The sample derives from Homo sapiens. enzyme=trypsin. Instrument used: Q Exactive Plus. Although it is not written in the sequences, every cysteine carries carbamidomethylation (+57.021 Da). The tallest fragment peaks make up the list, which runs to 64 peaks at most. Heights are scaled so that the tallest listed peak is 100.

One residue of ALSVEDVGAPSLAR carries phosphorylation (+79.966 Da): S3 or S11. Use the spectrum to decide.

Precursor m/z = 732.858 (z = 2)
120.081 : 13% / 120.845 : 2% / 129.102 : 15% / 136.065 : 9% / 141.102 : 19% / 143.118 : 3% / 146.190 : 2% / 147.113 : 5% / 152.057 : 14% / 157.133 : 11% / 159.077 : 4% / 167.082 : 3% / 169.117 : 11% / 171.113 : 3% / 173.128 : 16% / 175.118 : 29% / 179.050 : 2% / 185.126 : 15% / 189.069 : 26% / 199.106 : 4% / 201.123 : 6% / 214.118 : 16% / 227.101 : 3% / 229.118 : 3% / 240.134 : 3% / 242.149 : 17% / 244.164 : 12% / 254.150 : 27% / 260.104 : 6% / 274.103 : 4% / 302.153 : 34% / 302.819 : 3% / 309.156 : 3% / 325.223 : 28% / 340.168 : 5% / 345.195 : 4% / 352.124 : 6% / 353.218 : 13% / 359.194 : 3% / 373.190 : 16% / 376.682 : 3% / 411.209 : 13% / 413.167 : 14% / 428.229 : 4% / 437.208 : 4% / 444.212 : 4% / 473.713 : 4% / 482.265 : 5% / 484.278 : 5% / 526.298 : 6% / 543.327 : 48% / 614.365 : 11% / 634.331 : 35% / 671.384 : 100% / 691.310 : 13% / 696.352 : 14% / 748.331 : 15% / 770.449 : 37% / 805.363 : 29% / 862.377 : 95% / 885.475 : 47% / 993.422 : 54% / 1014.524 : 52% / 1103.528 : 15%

y5 at 543.327, y7 at 671.384 and y10 at 1014.524 will fit S3 but will not fit S11. Position of the modification: S3. Written out: ALS(+79.97)VEDVGAPSLAR.

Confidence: secure
Marked peaks: y1 (175.118), y5 (543.327), y6 (614.365), y7 (671.384), y8 (770.449), y9 (885.475), y10 (1014.524), b2 (185.126), b3 (352.124), y5-NH3 (526.298), b3-H3PO4 (254.150), b4-H3PO4 (353.218), b5-H3PO4 (482.265), b7-H3PO4 (696.352), a2 (157.133), internal SL-CO (173.128), internal SL (201.123), internal VE (229.118)